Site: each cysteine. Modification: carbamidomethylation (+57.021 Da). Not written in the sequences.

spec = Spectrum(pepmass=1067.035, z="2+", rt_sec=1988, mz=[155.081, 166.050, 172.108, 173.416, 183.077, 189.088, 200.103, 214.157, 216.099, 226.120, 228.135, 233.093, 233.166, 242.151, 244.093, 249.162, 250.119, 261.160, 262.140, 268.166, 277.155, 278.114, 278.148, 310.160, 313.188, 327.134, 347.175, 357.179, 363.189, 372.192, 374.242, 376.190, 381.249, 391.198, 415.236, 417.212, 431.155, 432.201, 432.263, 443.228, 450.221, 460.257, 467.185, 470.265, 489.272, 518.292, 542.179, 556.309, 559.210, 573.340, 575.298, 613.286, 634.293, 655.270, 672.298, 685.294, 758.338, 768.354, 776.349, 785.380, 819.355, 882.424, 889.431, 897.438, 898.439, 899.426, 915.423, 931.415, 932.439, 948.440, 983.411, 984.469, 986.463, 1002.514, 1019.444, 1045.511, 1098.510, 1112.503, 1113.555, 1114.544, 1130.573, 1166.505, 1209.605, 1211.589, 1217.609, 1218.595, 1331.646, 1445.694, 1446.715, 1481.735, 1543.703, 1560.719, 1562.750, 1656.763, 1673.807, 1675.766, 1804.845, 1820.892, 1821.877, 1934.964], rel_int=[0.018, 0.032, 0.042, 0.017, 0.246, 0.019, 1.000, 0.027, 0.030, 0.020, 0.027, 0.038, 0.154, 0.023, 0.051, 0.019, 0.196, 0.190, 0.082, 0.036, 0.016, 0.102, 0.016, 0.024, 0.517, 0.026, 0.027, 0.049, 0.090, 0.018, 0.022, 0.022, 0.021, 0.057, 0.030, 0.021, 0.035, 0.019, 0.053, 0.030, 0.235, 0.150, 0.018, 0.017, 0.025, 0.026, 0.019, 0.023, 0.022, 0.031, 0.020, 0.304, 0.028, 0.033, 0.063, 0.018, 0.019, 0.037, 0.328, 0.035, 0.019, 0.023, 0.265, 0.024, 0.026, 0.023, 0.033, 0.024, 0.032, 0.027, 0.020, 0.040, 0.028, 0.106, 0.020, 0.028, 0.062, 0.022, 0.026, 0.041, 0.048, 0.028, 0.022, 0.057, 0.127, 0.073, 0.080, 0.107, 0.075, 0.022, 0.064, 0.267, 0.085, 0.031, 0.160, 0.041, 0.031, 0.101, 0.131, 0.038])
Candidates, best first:
1. AQIFIDNNSQILYYSTDK (secure)
Chemical formula: C96H145N23O32; Bond coverage: 15 of 17; Order taken from the database: A1-Q2, D17-K18
Ion assignments: 172.108: a2; 183.077: b2-NH3; 189.088: ST internal; 200.103: b2; 214.157: QI-CO internal; 216.099: SQ internal; 233.166: IF-CO internal; 242.151: QI internal; 249.162: LY-CO internal; 261.160: IF internal; 262.140: y2; 277.155: LY internal; 313.188: b3; 327.134: YY internal; 363.189: y3; 374.242: IFI internal; 376.190: FID internal; 431.155: DNNS internal; 432.263: a4; 443.228: b4-NH3; 450.221: y4; 460.257: b4; 489.272: IFID internal; 556.309: b5-NH3; 573.340: b5; 613.286: y5; 758.338: y6-H2O; 776.349: y6; 785.380: b7-NH3; 889.431: y7; 898.439: b8-H2O; 899.426: b8-NH3; 986.463: b9-NH3; 1002.514: y8; 1113.555: y9-NH3; 1130.573: y9; 1217.609: y10; 1331.646: y11; 1445.694: y12; 1543.703: y13-NH3; 1560.719: y13; 1656.763: y14-NH3; 1673.807: y14; 1820.892: y15

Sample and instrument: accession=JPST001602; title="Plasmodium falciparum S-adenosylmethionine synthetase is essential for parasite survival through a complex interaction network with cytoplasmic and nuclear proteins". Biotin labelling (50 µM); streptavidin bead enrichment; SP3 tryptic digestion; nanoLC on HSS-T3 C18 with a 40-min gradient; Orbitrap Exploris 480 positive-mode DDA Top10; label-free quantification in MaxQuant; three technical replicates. The sample: organism: Plasmodium falciparum; strain: NF54; extract: streptavidin pull-down of biotinylated proteins; method: nanoLC-MS/MS Orbitrap Exploris 480 DDA positive mode. enzyme=trypsin. MS2 fragmentation method: HCD.